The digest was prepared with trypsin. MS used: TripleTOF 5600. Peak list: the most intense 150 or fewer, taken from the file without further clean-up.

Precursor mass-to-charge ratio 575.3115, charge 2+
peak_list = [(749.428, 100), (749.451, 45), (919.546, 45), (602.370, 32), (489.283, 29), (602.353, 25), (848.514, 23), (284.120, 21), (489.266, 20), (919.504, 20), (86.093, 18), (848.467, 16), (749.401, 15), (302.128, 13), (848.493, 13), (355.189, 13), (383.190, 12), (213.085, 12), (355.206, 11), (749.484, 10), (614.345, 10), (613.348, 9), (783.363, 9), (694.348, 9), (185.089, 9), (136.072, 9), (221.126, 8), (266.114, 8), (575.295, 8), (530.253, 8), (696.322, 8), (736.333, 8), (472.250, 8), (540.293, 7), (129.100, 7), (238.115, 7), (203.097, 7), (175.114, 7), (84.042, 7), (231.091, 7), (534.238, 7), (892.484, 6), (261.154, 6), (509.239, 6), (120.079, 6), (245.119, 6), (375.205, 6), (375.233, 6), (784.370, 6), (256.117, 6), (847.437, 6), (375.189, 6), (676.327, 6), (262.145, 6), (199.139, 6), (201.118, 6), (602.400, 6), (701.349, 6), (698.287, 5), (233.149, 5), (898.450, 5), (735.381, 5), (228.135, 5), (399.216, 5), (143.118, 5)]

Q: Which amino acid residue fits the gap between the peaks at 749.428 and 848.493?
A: The difference is 99.065, which corresponds to valine (V), residue mass 99.068.

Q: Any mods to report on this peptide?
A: No.

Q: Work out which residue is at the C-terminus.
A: R, arginine.

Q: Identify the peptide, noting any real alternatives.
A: ETAVFINISR
Assignment confidence: confident

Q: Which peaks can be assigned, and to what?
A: {"375.233": "y3", "489.283": "y4", "602.370": "y5", "749.428": "y6", "848.493": "y7", "919.546": "y8", "472.250": "y4-NH3", "213.085": "b2-H2O", "284.120": "b3-H2O", "383.190": "b4-H2O", "530.253": "b5-H2O", "375.205": "internal-FIN", "86.093": "Imm-L/I", "120.079": "Imm-F"}